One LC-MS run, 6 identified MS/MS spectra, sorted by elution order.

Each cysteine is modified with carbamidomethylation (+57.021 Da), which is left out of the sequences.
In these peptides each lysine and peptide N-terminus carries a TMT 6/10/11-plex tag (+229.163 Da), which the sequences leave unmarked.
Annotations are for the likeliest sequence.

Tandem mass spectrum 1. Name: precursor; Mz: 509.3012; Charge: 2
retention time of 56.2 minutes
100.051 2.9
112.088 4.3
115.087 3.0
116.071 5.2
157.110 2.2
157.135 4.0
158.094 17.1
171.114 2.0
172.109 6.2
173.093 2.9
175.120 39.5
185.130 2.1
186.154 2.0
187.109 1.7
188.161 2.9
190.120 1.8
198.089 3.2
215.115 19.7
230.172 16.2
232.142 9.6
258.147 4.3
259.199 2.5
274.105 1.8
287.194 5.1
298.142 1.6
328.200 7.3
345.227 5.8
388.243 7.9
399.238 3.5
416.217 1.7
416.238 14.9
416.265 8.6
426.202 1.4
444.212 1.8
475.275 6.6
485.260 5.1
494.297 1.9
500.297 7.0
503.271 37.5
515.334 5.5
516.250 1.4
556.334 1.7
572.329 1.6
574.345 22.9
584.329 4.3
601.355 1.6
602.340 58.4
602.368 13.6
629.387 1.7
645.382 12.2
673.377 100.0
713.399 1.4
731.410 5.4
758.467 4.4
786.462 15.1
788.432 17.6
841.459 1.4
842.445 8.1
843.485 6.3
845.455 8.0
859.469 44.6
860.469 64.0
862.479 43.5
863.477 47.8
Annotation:
- y1, 175.120
- y2, 232.142
- y3, 345.227
- y4, 416.265
- y5, 515.334
- y6, 602.368
- y7, 731.410
- b1, 287.194
- b2, 416.238
- b3, 503.271
- b4, 602.340
- b5, 673.377
- b6, 786.462
- b7, 843.485
- y1-H2O, 157.110
- y1-NH3, 158.094
- y2-NH3, 215.115
- y3-NH3, 328.200
- y4-NH3, 399.238
- y7-H2O, 713.399
- b3-H2O, 485.260
- b4-H2O, 584.329
- a1, 259.199
- a2, 388.243
- a3, 475.275
- a4, 574.345
- a5, 645.382
- a6, 758.467
- precursor-H2O^2+, 500.297
- internal AI-CO, 157.135
- internal VA, 171.114
- internal AI, 185.130
- internal SV, 187.109
- internal SVA, 258.147
- immonium R-NH3, 112.088
- cleaved tag, 230.172
Sequence: GESVAIGR (confidence 99%)
Monoisotopic mass: 1016.5817 Da
Bonds covered: 7 of 7
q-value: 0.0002

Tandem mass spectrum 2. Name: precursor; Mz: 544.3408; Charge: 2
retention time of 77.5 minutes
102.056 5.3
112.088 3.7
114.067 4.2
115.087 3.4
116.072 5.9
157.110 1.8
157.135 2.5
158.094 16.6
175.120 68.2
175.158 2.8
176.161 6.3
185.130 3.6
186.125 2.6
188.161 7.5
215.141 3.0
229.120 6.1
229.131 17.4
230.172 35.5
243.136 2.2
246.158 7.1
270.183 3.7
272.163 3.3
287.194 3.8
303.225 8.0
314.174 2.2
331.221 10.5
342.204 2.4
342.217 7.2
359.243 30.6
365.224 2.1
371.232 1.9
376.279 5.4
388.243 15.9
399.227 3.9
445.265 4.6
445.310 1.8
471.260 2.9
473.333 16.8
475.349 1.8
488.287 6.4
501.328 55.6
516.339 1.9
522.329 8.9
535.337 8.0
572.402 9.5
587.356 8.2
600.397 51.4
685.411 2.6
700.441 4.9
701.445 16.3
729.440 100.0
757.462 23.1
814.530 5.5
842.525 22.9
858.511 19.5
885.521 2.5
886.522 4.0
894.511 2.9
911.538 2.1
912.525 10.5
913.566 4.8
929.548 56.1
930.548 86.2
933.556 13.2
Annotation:
- y1, 175.120
- y2, 246.158
- y3, 359.243
- y4, 488.287
- y5, 587.356
- y6, 700.441
- y7, 757.462
- b1, 331.221
- b2, 388.243
- b3, 501.328
- b4, 600.397
- b5, 729.440
- b6, 842.525
- b7, 913.566
- y1-H2O, 157.110
- y1-NH3, 158.094
- y2-NH3, 229.131
- y3-NH3, 342.217
- y4-NH3, 471.260
- a1, 303.225
- a3, 473.333
- a4, 572.402
- a5, 701.445
- a6, 814.530
- precursor-H2O^2+, 535.337
- internal LA-CO, 157.135
- internal LA, 185.130
- internal EL-CO, 215.141
- internal VE, 229.120
- internal EL, 243.136
- internal GLV, 270.183
- internal ELA, 314.174
- internal LVE, 342.204
- internal GLVE, 399.227
- immonium E, 102.056
- immonium R-NH3, 112.088
- cleaved tag, 230.172
Sequence: TGLVELAR (confidence 99%)
Monoisotopic mass: 1086.6600 Da
Bonds covered: 7 of 7
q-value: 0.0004

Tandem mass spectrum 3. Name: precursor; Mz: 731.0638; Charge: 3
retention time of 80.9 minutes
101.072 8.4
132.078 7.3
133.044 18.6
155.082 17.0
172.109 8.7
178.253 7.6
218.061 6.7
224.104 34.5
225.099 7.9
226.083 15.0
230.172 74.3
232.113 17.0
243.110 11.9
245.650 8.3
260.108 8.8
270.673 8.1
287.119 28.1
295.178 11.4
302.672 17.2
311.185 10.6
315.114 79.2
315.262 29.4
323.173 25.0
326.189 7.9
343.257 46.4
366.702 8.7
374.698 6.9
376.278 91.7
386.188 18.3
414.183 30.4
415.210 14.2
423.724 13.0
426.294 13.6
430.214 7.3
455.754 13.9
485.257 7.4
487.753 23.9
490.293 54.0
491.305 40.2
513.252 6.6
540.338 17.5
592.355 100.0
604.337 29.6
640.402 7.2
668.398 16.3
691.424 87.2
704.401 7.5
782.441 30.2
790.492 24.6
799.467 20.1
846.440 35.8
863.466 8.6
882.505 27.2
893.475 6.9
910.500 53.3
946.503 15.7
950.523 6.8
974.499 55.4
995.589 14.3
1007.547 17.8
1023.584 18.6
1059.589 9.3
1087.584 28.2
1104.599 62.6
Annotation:
- y1, 376.278
- y2, 491.305
- y3, 592.355
- y4, 691.424
- y5, 790.492
- y6, 950.523
- y7, 1007.547
- y8, 1104.599
- b1, 343.257
- b2, 490.293
- b3, 604.337
- b5, 846.440
- b6, 974.499
- b7, 1087.584
- b2-CH4SO, 426.294
- b3-CH4SO, 540.338
- b4-CH4SO, 668.398
- b5-CH4SO, 782.441
- b6-CH4SO, 910.500
- b7-CH4SO, 1023.584
- a1, 315.262
- a6, 946.503
- a7, 1059.589
- internal PG, 155.082
- internal GC, 218.061
- internal CV-CO, 232.113
- internal NQ, 243.110
- internal CV, 260.108
- internal PGC, 315.114
- internal PGCV, 414.183
- internal PGCVV, 513.252
- immonium Q, 101.072
- immonium C(cam), 133.044
- cleaved tag, 230.172
Sequence: IM[Oxidation]NQNQLPGCVVTDK (confidence 99%)
Monoisotopic mass: 2190.1543 Da
Bonds covered: 13 of 14
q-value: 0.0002

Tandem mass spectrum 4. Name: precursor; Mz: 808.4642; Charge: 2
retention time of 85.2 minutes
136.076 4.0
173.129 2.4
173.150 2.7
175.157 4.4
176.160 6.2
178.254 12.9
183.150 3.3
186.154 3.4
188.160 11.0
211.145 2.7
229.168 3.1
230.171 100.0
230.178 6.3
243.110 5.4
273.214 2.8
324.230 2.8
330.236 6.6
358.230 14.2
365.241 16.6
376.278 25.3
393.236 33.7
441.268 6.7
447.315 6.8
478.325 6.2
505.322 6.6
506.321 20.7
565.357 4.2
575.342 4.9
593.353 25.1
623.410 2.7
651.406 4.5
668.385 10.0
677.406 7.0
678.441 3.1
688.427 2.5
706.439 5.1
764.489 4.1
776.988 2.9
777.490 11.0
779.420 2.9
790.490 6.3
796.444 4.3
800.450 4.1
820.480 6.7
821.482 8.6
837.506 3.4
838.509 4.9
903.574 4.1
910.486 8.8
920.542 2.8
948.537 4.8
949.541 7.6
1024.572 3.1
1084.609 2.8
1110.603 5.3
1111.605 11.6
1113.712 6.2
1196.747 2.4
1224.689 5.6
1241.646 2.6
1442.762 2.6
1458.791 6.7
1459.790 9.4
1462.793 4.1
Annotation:
- y1, 376.278
- y2, 505.322
- y3, 668.385
- y4, 796.444
- y5, 910.486
- y7, 1110.603
- b1, 393.236
- b2, 506.321
- b3, 593.353
- b4, 706.439
- b5, 820.480
- b6, 948.537
- b7, 1111.605
- y4-NH3, 779.420
- b3-H2O, 575.342
- b4-H2O, 688.427
- a1, 365.241
- a2, 478.325
- a3, 565.357
- a4, 678.441
- a6, 920.542
- immonium Y, 136.076
- cleaved tag, 230.171
Sequence: YLSINQYEK (confidence 99%)
Monoisotopic mass: 1614.9023 Da
Bonds covered: 8 of 8
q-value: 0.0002

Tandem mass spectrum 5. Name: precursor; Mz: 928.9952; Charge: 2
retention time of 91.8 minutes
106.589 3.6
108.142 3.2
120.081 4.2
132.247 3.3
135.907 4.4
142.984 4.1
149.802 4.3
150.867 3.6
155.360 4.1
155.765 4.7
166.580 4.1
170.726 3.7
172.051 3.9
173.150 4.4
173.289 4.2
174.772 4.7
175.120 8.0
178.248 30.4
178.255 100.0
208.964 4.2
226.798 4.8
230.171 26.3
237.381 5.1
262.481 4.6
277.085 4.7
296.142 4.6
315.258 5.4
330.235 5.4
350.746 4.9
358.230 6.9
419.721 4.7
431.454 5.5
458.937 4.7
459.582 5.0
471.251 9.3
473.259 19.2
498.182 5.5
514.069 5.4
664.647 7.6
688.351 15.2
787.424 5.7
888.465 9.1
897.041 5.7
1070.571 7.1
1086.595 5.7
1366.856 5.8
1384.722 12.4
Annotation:
- y1, 175.120
- y10, 1070.571
- y13, 1384.722
- b1, 358.230
- b2, 473.259
- b4, 688.351
- b5, 787.424
- b6, 888.465
- a1, 330.235
- immonium F, 120.081
- cleaved tag, 230.171
Sequence: QDTNVTATAFVGTFR (confidence 90%)
Monoisotopic mass: 1855.9631 Da
Bonds covered: 6 of 14
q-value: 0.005

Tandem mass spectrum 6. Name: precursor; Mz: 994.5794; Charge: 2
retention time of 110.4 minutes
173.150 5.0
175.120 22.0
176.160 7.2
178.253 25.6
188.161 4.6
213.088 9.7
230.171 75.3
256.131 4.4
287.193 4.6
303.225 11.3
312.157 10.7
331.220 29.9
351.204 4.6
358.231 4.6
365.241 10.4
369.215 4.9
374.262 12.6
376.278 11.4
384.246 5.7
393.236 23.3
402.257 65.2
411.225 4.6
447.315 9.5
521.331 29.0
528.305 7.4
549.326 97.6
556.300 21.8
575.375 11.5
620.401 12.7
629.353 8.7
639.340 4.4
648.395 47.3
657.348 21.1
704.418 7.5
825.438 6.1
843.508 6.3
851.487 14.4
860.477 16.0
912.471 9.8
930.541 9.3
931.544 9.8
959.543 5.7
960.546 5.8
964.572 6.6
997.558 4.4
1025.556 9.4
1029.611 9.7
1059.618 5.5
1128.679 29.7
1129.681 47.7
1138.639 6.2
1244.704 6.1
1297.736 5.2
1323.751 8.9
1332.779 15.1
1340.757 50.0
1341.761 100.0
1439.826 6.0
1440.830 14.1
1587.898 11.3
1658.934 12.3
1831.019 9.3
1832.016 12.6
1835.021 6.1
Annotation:
- y1, 175.120
- y9, 843.508
- y10, 930.541
- y11, 1029.611
- y12, 1128.679
- y14, 1340.757
- y15, 1439.826
- b1, 331.220
- b2, 402.257
- b3, 549.326
- b4, 648.395
- b6, 860.477
- b7, 959.543
- b2-H2O, 384.246
- a1, 303.225
- a2, 374.262
- a3, 521.331
- a4, 620.401
- a7, 931.544
- internal PD, 213.088
- internal VPD, 312.157
- internal VPDV, 411.225
- cleaved tag, 230.171
- b7 isotope, 960.546
Sequence: TAFVPDVVSGGLGTVAIR (confidence 99%)
Monoisotopic mass: 1987.1305 Da
Bonds covered: 9 of 17
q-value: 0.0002

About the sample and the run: The specimen is from Desulfitobacterium hafniense DCB-2. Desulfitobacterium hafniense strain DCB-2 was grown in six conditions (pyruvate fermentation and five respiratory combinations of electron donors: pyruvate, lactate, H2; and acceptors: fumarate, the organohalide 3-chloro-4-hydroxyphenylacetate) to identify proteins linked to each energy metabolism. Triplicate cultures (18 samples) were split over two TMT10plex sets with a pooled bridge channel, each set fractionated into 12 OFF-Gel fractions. The sample: strain: DCB-2; material: cells; extract: OFF-Gel peptide fraction; fraction: 07. The proteins underwent trypsin digestion. Instrument = Orbitrap Fusion Lumos; fragmentation = HCD.